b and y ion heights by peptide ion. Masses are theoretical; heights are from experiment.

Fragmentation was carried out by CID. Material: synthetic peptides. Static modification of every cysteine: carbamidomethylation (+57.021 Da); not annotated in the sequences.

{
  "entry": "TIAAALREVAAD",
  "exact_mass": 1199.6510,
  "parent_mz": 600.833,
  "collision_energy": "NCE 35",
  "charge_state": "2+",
  "mz": [205.082,215.139,276.119,286.176,357.213,375.187,428.250,463.277,493.767,498.795,504.230,534.314,541.334,550.309,660.331,697.436,773.415,826.478,844.452,915.489,925.547,986.527,996.584,1067.621],
  "abundance": [9,2,12,2,2,3,3,9,3,51,5,100,5,2,7,7,6,6,4,3,47,10,35,1],
  "label": ["y2","b2","y3","b3","b4","y4","b5","b9++","y10++","b10++","y5","b11++","b6","y11++","y6","b7","y7","b8","y8","y9","b9","y10","b10","b11"]
}

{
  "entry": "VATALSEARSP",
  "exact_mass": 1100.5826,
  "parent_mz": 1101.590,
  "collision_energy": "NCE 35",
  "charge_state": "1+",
  "mz": [359.204,430.241,456.282,543.314,559.283,646.315,672.356,743.393,759.400,830.437,899.495,931.484,986.527],
  "abundance": [2,25,4,1,2,3,5,5,6,5,100,4,59],
  "label": ["y3","y4","b5","b6","y5","y6","b7","b8","y7","y8","b9","y9","b10"]
}

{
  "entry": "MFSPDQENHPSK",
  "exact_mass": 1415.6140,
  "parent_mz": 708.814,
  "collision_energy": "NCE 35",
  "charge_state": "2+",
  "mz": [234.145,279.116,331.198,366.148,420.204,468.257,477.717,526.244,569.760,578.228,582.299,643.294,835.329,839.401,949.372,954.428,1051.480,1086.431,1138.512,1270.516,1285.581],
  "abundance": [1,8,16,12,1,3,4,52,100,5,6,11,2,11,1,3,38,18,16,1,2],
  "label": ["y2","b2","y3","b3","y7++","y4","y8++","y9++","y10++","b5","y5","y11++","b7","y7","b8","y8","y9","b9","y10","b11","y11"]
}

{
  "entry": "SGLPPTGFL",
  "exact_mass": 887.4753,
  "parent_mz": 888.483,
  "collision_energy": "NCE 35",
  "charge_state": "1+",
  "mz": [534.292,553.298,610.320,631.345,744.429,757.388,801.451],
  "abundance": [1,2,5,100,4,28,2],
  "label": ["y5","b6","b7","y6","y7","b8","y8"]
}

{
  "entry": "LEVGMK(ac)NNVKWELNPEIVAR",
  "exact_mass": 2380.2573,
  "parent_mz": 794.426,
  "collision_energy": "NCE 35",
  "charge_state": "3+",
  "mz": [243.134,246.156,342.202,342.706,345.224,399.224,399.727,456.269,458.309,464.731,530.264,587.351,613.830,671.353,677.878,684.404,700.370,727.412,735.874,784.433,798.447,814.413,841.455,849.438,897.964,911.531,926.507,928.456,962.485,992.028,1020.538,1027.524,1040.573,1068.562,1070.073,1134.594,1155.619,1226.653,1341.698,1470.741,1583.825],
  "abundance": [7,1,10,5,6,6,2,3,10,1,2,7,3,16,27,100,9,14,34,10,2,6,41,36,5,39,31,3,5,17,91,18,12,5,78,3,8,8,2,2,1],
  "label": ["b2","y2","b3","y6++","y3","b4","y7++","y8++","y4","b8++","b5","y5","y10++","b11++","y11++","y6","b6","y12++","b12++","y13++","y7","b7","y14++","b14++","b15++","y8","y15++","b8","b16++","y16++","y17++","b9","y9","b18++","y18++","y19++","b10","y10","b11","b12","b13"]
}

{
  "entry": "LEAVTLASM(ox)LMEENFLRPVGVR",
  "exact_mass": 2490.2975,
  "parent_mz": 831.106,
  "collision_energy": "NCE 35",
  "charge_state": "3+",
  "mz": [243.134,314.171,342.219,413.239,472.295,514.287,527.330,529.317,593.838,627.371,658.359,683.431,698.408,723.880,780.422,785.440,796.515,853.939,897.456,932.974,943.584,982.995,989.516,1031.521,1040.040,1045.560,1081.055,1089.574,1109.566,1125.093,1159.100,1176.600,1189.614],
  "abundance": [4,8,1,4,5,5,6,3,3,7,6,2,5,9,12,4,10,11,47,79,1,3,39,5,100,2,2,20,1,56,1,1,4],
  "label": ["b2","b3","y6++","b4","y8++","b5","y5","y9++","y10++","b6","y11++","y6","b7","y12++","y13++","b8","y7","y14++","y15++","y16++","y8","b17++","y17++","b18++","y18++","b10","b19++","y19++","b20++","y20++","b21++","b11","y21++"]
}

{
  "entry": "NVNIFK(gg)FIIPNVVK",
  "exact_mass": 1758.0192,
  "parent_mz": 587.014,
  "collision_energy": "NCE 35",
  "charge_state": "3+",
  "mz": [214.119,246.181,278.676,328.162,335.218,345.250,391.760,415.730,441.246,459.293,465.295,489.264,545.806,556.345,602.348,659.898,669.429,707.896,716.440,757.430,773.461,782.513,806.964,822.995,830.452,929.582,977.520,1090.604,1203.688],
  "abundance": [10,1,3,8,6,2,5,5,24,3,9,12,35,100,13,17,80,1,14,5,97,21,3,4,8,9,8,8,1],
  "label": ["b2","y2","y5++","b3","y6++","y3","y7++","b6++","b4","y4","y8++","b7++","b8++","y5","b9++","y10++","y6","b11++","y11++","b12++","y12++","y7","b13++","y13++","b6","y8","b7","b8","b9"]
}

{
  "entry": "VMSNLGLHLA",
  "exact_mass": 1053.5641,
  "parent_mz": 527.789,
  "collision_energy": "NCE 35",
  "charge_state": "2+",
  "mz": [203.139,231.116,312.197,318.148,340.198,369.219,412.735,426.723,432.191,453.282,478.255,483.265,510.303,545.275,602.297,623.388,715.381,737.430,824.462,852.440,955.503],
  "abundance": [31,16,2,3,22,4,9,10,3,11,16,25,73,12,3,10,9,11,100,19,7],
  "label": ["y2","b2","y6++","b3","y3","y7++","y8++","b8++","b4","y4","y9++","b9++","y5","b5","b6","y6","b7","y7","y8","b8","y9"]
}

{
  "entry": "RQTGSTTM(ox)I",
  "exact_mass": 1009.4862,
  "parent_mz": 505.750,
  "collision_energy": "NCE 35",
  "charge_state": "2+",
  "mz": [279.137,285.167,380.185,386.215,440.203,443.236,481.233,530.268,568.265,625.286,631.316,726.334,732.363,879.399],
  "abundance": [39,10,20,14,100,8,18,18,4,8,27,12,71,43],
  "label": ["y2","b2","y3","b3","b8++","b4","y4","b5","y5","y6","b6","y7","b7","b8"]
}

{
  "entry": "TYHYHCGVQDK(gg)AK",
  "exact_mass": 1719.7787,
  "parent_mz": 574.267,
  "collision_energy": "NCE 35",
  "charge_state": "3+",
  "mz": [218.150,265.118,351.653,402.177,430.235,431.669,460.288,509.714,510.251,565.241,631.256,660.312,702.299,703.373,728.841,752.325,787.844,802.442,810.373,859.463,862.330,919.352,1018.420,1019.494,1156.553],
  "abundance": [3,5,5,11,1,8,28,31,33,10,13,39,13,40,100,4,13,5,4,11,2,2,6,7,3],
  "label": ["y2","b2","b5++","b3","y7++","b6++","y3","b8++","y8++","b4","b10++","y10++","b5","y5","y11++","b11++","b12++","y6","y12++","y7","b6","b7","b8","y8","y9"]
}

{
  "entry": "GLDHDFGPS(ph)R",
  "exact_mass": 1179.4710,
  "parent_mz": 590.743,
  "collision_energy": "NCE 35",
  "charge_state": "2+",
  "mz": [175.119,286.140,342.117,371.661,379.647,423.199,439.170,448.177,496.192,503.687,505.690,538.226,562.232,643.260,685.294,742.315,758.287,839.368,895.346,1006.367,1010.373],
  "abundance": [5,2,4,1,2,12,7,20,100,2,19,72,12,40,31,13,10,1,2,3,2],
  "label": ["y1","b3","y2","b7++","y6++","b4","y3","y7++","y4","b9++","y8++","b5","y9++","y5","b6","b7","y6","b8","y7","b9","y8"]
}

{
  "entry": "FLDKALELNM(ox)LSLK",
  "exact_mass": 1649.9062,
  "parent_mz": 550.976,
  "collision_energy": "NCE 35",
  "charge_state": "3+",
  "mz": [260.197,261.160,344.705,347.229,361.199,376.187,409.226,417.741,460.313,465.768,482.263,522.790,538.805,574.323,575.319,596.308,607.348,638.371,652.850,688.403,696.366,721.391,752.908,817.445,834.475,930.529,963.518],
  "abundance": [3,11,2,8,5,1,6,14,8,13,5,7,2,1,2,9,8,4,5,20,100,28,15,19,8,5,2],
  "label": ["y2","b2","b6++","y3","y6++","b3","b7++","y7++","y4","b8++","y8++","b9++","y9++","y10++","b5","b10++","y5","y11++","b11++","b6","b12++","y6","b13++","b7","y7","b8","y8"]
}